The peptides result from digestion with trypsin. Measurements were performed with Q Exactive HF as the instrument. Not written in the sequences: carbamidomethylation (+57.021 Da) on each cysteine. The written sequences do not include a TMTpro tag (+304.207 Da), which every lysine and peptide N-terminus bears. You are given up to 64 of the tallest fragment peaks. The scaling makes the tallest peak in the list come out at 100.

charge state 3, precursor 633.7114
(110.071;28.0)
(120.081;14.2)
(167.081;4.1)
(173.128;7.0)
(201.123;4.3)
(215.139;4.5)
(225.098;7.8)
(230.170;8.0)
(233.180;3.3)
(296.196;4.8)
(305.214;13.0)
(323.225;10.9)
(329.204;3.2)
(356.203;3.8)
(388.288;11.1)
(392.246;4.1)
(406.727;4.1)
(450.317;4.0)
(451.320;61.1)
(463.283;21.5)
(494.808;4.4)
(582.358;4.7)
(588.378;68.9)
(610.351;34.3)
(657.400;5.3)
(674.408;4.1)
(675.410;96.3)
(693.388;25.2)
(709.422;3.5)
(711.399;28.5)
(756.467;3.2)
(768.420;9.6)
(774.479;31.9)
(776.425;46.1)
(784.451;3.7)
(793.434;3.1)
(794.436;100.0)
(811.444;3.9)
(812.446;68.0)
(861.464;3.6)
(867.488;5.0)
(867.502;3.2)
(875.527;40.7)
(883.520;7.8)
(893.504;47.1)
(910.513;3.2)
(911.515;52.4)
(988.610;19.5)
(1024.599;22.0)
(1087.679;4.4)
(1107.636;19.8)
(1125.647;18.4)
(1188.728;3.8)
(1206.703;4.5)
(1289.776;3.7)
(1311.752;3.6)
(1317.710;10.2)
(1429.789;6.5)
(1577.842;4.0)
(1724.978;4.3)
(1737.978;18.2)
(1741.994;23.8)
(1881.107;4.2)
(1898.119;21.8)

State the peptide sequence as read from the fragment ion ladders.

The uncharged mass of the precursor at m/z 633.7114 (3+) is 1898.112 Da.

From the C-terminus, the y series, with water plus one proton (19.018) as its origin:
y1 451.320: +432.302 = K(+304.21)
y2 588.378: +137.058 = H
y3 675.410: +87.032 = S
y4 774.479: +99.069 = V
y5 875.527: +101.048 = T
y6 988.610: +113.083 = L/I
y7 1087.679: +99.069 = V
y8 1188.728: +101.049 = T
y9 1289.776: +101.048 = T
Step from the last y ion to MH+: 609.34 = a gap of unknown composition

b series read N-terminus first; origin at a proton (1.007):
b1 392.246: +391.239 = S with the terminal +304.21
b2 463.283: +71.037 = A
b3 610.351: +147.068 = F
b4 711.399: +101.048 = T
b5 812.446: +101.047 = T
b6 911.515: +99.069 = V
b7 1024.599: +113.084 = L/I
b8 1125.647: +101.048 = T
b10 1311.752: +186.105 = a gap consistent with S + V
Step from the last b ion to MH+ less water: 569.36 = a gap consistent with H + K(+304.21)

SAFTTVLTVSHK matches; calculated mass 1898.112 Da. Caveat: nothing in these steps tells L from I.

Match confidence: high, 99%
Interpreted peaks: y1 (451.320), y2 (588.378), y3 (675.410), y4 (774.479), y5 (875.527), y6 (988.610), y6++ (494.808), y7 (1087.679), y8 (1188.728), y9 (1289.776), b1 (392.246), b2 (463.283), b3 (610.351), b4 (711.399), b5 (812.446), b6 (911.515), b7 (1024.599), b8 (1125.647), b10 (1311.752), y3-H2O (657.400), y3-H2O++ (329.204), y4-H2O (756.467), b4-H2O (693.388), b5-H2O (794.436), b6-H2O (893.504), b8-H2O (1107.636), b9-H2O (1206.703), a3 (582.358), a5 (784.451), a6 (883.520), internal TV-CO (173.128), internal TV (201.123), internal LT (215.139), internal SH (225.098), immonium H (110.071), immonium F (120.081), cleaved tag (305.214)